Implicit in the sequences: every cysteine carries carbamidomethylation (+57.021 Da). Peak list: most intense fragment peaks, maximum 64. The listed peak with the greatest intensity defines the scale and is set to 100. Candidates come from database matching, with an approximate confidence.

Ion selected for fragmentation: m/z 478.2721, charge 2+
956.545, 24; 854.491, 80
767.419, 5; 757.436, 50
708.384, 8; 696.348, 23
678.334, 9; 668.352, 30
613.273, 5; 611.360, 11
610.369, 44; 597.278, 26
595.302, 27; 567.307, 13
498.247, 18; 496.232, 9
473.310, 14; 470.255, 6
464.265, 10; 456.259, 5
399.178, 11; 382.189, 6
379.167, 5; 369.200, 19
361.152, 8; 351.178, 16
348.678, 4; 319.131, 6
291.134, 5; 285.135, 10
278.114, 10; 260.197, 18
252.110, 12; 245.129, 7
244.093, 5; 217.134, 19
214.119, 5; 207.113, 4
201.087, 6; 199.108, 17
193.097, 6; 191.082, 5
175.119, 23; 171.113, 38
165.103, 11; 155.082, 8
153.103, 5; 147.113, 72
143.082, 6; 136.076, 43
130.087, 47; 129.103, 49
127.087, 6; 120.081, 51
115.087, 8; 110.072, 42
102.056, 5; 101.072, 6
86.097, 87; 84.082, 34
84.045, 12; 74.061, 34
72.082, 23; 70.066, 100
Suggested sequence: TPFHNVIK
Confidence: confident
Theoretical neutral mass: 954.5287 Da
Precursor mass error: +1.0 ppm
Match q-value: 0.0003
Fragment assignments:
70.066 → imm. P
86.097 → imm. L/I
854.491 → y7
147.113 → y1
120.081 → imm. F
757.436 → y6
129.103 → y1-H2O
130.087 → y1-NH3
610.369 → y5
110.072 → imm. H
171.113 → a2
74.061 → a1
84.082 → imm. K-NH3
668.352 → a6
595.302 → int(PFHNV)
597.278 → b5
72.082 → imm. V
696.348 → b6
217.134 → int(PF-CO)
498.247 → int(FHNV)
260.197 → y2
199.108 → b2
351.178 → int(HNV)
473.310 → y4
252.110 → int(HN)
399.178 → int(FHN)
285.135 → int(FH)
464.265 → int(HNVI)
496.232 → int(PFHN)
678.334 → b6-H2O
708.384 → int(PFHNVI)
245.129 → int(PF)
382.189 → int(PFH)
214.119 → int(NV)
348.678 → b6^2

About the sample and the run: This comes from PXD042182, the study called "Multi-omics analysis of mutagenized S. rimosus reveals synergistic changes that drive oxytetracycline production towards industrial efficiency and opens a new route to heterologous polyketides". Organism of origin: Streptomyces rimosus subsp. rimosus. Experimental condition: material: cells. Digestion of the proteins employed trypsin. Source instrument: Q Exactive HF. The peak lists were processed by MaxQuant, which moves fragments of known charge to their 1+ m/z.